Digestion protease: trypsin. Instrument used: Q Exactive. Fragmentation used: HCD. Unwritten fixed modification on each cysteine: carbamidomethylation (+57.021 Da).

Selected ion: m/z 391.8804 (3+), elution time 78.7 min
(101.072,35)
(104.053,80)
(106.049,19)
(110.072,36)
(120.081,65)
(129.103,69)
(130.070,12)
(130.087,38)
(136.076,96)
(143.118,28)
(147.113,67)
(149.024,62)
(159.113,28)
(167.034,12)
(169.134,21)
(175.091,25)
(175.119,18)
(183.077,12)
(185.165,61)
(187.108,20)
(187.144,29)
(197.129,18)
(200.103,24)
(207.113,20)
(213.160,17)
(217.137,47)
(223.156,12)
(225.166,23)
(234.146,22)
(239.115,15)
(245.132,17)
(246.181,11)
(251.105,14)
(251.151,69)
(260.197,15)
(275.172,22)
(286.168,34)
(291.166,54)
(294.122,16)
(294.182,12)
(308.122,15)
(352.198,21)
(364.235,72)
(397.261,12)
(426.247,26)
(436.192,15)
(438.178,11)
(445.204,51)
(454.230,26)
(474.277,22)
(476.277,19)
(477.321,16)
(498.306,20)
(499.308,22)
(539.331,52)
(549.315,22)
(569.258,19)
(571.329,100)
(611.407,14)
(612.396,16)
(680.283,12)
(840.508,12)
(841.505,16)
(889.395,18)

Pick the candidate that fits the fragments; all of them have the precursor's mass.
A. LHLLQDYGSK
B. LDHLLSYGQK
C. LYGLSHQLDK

A
The matched b and y ions number 8 for A, 2 for B and 1 for C.

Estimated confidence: confident
Peak annotations: 136.08 [Y immonium], 364.24 [b3], 129.10 [y1-H2O], 251.15 [b2], 147.11 [y1], 291.17 [y3], 130.09 [y1-NH3], 110.07 [H immonium], 101.07 [Q immonium], 454.23 [y4], 234.15 [y2], 569.26 [y5], 477.32 [b4], 308.12 [int(YGS)], 223.16 [a2], 680.28 [y6-NH3]